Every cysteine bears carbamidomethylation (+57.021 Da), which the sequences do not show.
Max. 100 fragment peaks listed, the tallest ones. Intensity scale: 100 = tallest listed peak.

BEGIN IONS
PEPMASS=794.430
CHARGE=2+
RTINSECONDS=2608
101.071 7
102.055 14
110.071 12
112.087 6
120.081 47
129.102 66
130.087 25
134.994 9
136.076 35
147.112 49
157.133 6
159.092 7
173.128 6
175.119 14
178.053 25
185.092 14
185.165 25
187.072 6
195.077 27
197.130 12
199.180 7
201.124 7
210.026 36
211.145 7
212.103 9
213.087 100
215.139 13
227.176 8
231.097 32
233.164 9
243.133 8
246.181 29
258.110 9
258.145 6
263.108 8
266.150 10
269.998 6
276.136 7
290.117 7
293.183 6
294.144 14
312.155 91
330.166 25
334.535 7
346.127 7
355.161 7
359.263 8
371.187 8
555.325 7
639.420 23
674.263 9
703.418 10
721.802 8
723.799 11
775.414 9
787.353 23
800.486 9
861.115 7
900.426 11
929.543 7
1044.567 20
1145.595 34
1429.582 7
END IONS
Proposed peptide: ETVITDEAQELIVK (prob. 99%)
Modifications: none
Formula: C69H118N16O26
Protein: Androglobin (ADGB, Q8N7X0)
Stretches of unproven order: E1-T2, T5-E7, A8-L11
Fragment matches: imm(Q) at 101.07; a1 at 102.06; y1-H2O at 129.10; y1-NH3 at 130.09; y1 at 147.11; internal-TV-CO at 173.13; internal-IT-H2O at 197.13; internal-LI-CO at 199.18; internal-TV at 201.12; b2-H2O at 213.09; internal-IT at 215.14; internal-LI at 227.18; b2 at 231.10; internal-EL at 243.13; y2 at 246.18; internal-QE at 258.11; b3-H2O at 312.16; b3 at 330.17; internal-TDE at 346.13; y3 at 359.26; y7 at 800.49; y10 at 1145.60

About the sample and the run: The sample under study is from Homo sapiens. Recorded for this sample: material: ejaculated spermatozoa. Protease: trypsin. Precursor fragmentation: HCD.